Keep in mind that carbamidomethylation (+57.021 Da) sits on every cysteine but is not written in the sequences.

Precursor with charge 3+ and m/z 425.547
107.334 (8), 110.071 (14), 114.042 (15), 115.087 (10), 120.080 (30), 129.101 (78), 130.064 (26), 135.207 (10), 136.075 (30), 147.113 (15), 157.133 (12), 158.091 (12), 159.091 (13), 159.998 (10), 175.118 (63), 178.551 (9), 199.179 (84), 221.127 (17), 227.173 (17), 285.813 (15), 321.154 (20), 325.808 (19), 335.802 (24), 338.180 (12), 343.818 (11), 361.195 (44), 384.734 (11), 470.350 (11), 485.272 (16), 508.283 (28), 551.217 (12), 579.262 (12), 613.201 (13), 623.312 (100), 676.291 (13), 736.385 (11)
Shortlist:
  KIADGPNSMWR (confidence 90%)
Chemical formula: C55H87N17O16S | Calculated mass: 1273.6237 Da | Share of listed intensity explained: 21% | Protein: Threonine synthase (thrC, A0A0K2GD70) | Residues: 48-58 | Species: Nitrospira moscoviensis | Measured neutral mass: 1273.619 Da
Ions assigned: 175.118 (y1) | 361.195 (y2) | 579.262 (y4) | 485.272 (b5) | 158.091 (y1-NH3) | 676.291 (y5-NH3) | 159.091 (imm(W))

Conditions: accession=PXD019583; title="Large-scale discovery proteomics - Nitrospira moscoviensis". Organism of origin: Nitrospira moscoviensis. Proteolysis: trypsin. Instrument for these spectra: Q Exactive.